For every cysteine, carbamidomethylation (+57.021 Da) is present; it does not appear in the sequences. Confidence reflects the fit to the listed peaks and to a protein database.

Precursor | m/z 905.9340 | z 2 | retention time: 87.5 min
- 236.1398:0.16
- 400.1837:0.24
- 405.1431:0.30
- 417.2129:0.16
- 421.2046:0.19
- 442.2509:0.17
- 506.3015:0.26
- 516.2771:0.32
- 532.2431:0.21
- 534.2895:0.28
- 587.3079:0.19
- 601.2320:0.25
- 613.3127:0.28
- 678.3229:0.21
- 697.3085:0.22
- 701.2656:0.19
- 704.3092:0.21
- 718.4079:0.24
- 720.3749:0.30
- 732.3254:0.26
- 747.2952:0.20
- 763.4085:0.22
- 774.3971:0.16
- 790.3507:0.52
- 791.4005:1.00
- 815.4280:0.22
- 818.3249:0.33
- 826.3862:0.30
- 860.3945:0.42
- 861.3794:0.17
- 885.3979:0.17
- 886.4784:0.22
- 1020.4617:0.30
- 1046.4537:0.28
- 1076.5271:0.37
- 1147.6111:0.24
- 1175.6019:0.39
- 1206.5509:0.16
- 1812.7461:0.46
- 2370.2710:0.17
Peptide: LASYVAWIDGVM[+15.9949]AEGAAA (90%)
Mods: oxidation on M12; Elemental formula: C81H123N19O26S; Mass error: -4.0 ppm; Share of listed intensity explained: 42%; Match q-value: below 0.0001; Source protein: Complement factor D (CFD, Q3T0A3); Protein positions: 242-259; Measured neutral mass: 1809.853 Da; Stretches of unproven order: L1-V5, I8-G10, M12-A18
Explained peaks: 400.18 y5-H2O; 405.14 int(M[+15.9949]AEG); 417.21 b4-H2O; 421.20 int(ASYV); 516.28 b5-H2O; 534.29 b5; 587.31 b6-H2O; 763.41 a7; 791.40 b7; 886.48 b8-H2O; 1020.46 y11; 1076.53 b10; 1147.61 a11; 1175.60 b11; 1206.55 y12

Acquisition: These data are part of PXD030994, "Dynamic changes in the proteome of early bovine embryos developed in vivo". The sample was obtained from Bos taurus. Conditions of this sample: strain: Holstein (donor dams); material: pooled embryos; setting: developed in vivo; time: 8-12 cell stage. The protease used was trypsin. The data come from timsTOF Pro.